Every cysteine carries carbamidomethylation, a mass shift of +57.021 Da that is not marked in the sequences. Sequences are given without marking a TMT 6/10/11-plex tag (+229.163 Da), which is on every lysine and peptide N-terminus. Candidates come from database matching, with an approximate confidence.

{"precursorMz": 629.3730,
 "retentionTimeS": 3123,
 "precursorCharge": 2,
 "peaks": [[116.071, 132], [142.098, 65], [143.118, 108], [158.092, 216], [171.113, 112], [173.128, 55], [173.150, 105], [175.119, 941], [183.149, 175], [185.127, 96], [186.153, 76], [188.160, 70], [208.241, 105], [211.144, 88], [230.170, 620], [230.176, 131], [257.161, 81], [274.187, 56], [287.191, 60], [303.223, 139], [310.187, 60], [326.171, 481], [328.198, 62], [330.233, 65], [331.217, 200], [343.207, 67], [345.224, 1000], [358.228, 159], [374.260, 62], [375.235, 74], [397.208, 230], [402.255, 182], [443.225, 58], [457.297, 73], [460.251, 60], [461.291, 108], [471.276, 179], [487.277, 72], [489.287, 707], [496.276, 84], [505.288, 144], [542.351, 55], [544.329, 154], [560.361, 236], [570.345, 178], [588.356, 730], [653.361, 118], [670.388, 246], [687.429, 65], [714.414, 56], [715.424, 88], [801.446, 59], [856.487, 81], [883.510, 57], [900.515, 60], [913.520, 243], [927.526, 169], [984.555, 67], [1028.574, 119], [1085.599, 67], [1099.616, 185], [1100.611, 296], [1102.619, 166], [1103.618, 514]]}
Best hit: TASVPLDAVR - 99%
Modifications: only the fixed ones
Formula: C52[13C]4H97N14[15N]O17
Calculated mass: 1256.7291 Da
Share of listed intensity explained: 69%
Bonds covered: 8 of 9
Order not shown by the fragments: P5-L6
Matched peaks:
143.12	int(AV-CO)
158.09	y1-NH3
171.11	int(AV)
175.12	y1
183.15	int(PL-CO)
211.14	int(PL)
230.17	whole tag
257.16	y2-NH3
274.19	y2
303.22	a1
326.17	int(PLD)
328.20	y3-NH3
331.22	b1
345.22	y3
374.26	a2
397.21	int(PLDA)
402.26	b2
443.23	y4-NH3
460.25	y4
461.29	a3
471.28	b3-H2O
489.29	b3
496.28	int(PLDAV)
560.36	a4
570.35	b4-H2O
588.36	b4
653.36	y6-NH3
670.39	y6
856.49	y8
913.52	b7
927.53	y9
984.56	b8

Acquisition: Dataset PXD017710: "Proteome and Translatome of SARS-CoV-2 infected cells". The biological material was derived from Homo sapiens. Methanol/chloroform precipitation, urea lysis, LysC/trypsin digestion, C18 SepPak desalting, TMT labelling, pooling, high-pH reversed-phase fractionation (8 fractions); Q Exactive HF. The sample: run type: fraction series; material: cells; fraction: 4. Digestion enzyme: trypsin. MS/MS on Q Exactive HF, fragmentation by HCD.